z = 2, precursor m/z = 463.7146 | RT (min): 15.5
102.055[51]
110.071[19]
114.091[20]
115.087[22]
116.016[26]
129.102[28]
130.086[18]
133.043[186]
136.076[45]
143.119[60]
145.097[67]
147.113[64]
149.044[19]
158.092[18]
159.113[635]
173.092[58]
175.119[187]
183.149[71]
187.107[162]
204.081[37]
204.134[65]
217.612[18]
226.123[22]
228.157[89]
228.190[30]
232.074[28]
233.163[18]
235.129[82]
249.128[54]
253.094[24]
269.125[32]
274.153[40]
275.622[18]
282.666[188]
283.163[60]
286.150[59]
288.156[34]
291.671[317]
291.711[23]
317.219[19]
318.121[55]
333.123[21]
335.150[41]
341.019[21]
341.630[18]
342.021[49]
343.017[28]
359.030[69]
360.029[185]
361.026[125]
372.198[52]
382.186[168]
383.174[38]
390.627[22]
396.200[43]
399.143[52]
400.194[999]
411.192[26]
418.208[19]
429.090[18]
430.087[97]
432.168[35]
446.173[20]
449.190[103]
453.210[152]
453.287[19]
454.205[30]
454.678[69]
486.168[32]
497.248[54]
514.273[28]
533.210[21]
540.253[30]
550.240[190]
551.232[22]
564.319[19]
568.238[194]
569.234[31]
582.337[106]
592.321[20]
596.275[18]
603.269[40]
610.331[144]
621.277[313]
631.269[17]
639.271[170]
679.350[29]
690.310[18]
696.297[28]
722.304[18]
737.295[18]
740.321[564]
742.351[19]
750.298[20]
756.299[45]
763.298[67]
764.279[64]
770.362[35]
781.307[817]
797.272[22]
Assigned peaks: 175.119 y1; 453.210 y3; 568.238 y4; 639.271 y5; 740.321 y6; 187.107 b2; 288.156 b3; 158.092 y1-NH3; 722.304 y6-H2O; 411.192 y7-H2O(2+); 159.113 a2; 136.076 imm Y
Sequences that fit:
#1 SVTADYDR [almost certain, 98%]
Modified residues: none; Chemical formula: C38H59N11O16; Theoretical neutral mass: 925.4141 Da; Precursor mass error: +0.6 ppm; Peptide ends: one end was not made by the enzyme; Order not shown by the fragments: S1-V2, Y6-D7

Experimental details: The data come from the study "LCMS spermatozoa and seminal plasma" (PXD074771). The biological material was derived from Equus caballus. Recorded for this sample: material: spermatozoa (semen pellet). Proteins were cut into peptides with trypsin. Mass spectrometer Q Exactive HF, fragmentation HCD.